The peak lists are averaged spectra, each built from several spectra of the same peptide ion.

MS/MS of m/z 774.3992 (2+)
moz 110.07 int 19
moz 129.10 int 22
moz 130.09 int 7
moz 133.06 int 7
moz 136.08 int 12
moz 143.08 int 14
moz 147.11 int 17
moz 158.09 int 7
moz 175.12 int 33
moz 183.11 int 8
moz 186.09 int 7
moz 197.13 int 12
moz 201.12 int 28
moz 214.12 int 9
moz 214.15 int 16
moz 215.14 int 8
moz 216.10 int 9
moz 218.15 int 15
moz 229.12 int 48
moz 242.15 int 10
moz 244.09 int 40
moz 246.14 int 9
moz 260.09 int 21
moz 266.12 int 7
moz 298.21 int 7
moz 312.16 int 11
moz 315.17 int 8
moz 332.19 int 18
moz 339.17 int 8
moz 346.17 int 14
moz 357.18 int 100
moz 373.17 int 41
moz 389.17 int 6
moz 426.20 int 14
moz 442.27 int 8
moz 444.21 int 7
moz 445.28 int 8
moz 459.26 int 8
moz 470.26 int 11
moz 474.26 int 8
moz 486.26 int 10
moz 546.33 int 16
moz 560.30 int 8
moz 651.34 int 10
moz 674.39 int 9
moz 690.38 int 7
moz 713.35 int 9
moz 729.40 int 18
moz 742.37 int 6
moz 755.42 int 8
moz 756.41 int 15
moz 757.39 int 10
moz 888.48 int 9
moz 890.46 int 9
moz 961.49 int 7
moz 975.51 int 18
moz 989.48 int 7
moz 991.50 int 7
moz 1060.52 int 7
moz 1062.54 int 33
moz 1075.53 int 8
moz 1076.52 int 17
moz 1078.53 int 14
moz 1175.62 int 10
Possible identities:
- IDQ[Oxidation]LSSDVQTLNAK (near certain, 99%)
Molecular formula: C64H110N18O26 | Matched intensity: 39% | Cleavages seen: 11 of 13 | Order not shown by the fragments: I1-D2, D7-V8
Peak identities: 147.11: y1+, 218.15: y2+, 332.19: y3+, 445.28: y4+, 546.33: y5+, 674.39: y6+, 888.48: y8+, 975.51: y9+, 1062.54: y10+, 1175.62: y11+, 229.12: b2+, 373.17: b3+, 486.26: b4+, 129.10: y1-H2O+, 130.09: y1-NH3+, 315.17: y3-NH3+, 756.41: y7-NH3+, 651.34: y12-H2O++, 201.12: a2+, 389.17: int(SSDV), 442.27: int(VQTL), 444.21: int(DVQT)

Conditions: Species of origin: Escherichia coli. Acquired with HCD fragmentation.